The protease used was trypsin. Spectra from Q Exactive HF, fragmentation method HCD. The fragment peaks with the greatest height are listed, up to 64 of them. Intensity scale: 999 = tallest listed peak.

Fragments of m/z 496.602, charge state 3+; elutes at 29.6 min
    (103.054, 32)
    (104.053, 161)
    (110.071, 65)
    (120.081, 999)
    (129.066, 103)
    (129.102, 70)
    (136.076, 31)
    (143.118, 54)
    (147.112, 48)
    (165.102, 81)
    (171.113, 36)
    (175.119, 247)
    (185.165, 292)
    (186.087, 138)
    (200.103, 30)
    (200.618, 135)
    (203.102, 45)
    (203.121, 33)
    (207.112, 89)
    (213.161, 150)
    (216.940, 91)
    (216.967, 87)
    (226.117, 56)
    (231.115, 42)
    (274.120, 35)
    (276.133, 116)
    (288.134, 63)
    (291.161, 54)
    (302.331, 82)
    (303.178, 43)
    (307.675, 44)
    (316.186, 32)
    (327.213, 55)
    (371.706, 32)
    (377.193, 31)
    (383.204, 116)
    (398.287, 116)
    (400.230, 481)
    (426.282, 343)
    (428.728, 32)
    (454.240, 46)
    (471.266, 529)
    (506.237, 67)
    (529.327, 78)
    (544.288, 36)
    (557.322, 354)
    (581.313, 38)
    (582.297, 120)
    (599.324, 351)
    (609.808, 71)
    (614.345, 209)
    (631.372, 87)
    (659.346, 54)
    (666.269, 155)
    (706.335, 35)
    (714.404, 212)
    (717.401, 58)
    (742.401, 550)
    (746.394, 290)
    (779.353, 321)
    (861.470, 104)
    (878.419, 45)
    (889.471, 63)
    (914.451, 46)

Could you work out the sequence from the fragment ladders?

The precursor appears at m/z 496.602 with charge 3+; its neutral mass is 1486.784 Da.

y series, read from the C-terminus, starting from water plus a proton (19.018):
y1 175.119: +156.101 = R
y2 303.178: +128.059 = Q
y3 400.230: +97.052 = P
y4 471.266: +71.036 = A
y5 599.324: +128.058 = Q
y6 746.394: +147.070 = F
Difference between MH+ and the last y ion: 741.40 = a gap, not read here

b ions read from the N-terminal end; the starting point is a proton (1.007):
b ion 327.213: +326.206 = a gap, not read here
b ion 426.282: +99.069 = V
b ion 557.322: +131.040 = M
b ion 614.345: +57.023 = G
b ion 742.401: +128.056 = Q
b ion 889.471: +147.070 = F

So far the sequence reads [326.206 Da]VMGQFQAPQR, with masses in place of the unread parts.

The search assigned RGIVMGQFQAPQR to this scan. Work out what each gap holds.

326.206 = RGI (calculated 326.207)
Its calculated mass is 1486.783 Da, and the precursor gives 1486.784.

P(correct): 99%
Peak identities: y1 at 175.119, y2 at 303.178, y3 at 400.230, y3++ at 200.618, y4 at 471.266, y5 at 599.324, y6 at 746.394, b3 at 327.213, b4 at 426.282, b5 at 557.322, b6 at 614.345, b6++ at 307.675, b7 at 742.401, b7++ at 371.706, b8 at 889.471, y3-NH3 at 383.204, y4-NH3 at 454.240, y5-NH3 at 582.297, y8-NH3 at 914.451, a4 at 398.287, a5 at 529.327, a7 at 714.404, a8 at 861.470, int. GI-CO at 143.118, int. GI at 171.113, int. IV-CO at 185.165, int. GQ at 186.087, int. QA at 200.103, int. VM-CO at 203.121, int. IV at 213.161, int. PQ at 226.117, int. VM at 231.115, int. QF at 276.133, imm(M) at 104.053, imm(F) at 120.081